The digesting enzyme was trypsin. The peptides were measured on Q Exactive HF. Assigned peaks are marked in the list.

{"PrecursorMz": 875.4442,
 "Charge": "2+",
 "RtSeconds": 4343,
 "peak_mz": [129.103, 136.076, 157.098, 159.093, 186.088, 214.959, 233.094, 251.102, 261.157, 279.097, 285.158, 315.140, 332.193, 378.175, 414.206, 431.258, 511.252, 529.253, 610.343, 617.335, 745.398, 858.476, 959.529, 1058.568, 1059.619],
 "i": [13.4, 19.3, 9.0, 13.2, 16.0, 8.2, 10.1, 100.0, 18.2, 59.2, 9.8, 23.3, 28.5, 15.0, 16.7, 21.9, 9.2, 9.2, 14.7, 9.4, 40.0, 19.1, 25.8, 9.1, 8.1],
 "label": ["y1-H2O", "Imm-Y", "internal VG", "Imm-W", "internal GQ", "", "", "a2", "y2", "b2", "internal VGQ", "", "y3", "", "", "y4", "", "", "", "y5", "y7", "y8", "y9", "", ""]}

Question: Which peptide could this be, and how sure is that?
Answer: DYVGQEVTIGAWVANK
Match probability: 99%

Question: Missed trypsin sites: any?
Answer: No.

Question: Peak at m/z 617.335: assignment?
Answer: The identity of the m/z 617.335 peak is y5: the last 5 residues (WVANK), charge 1+.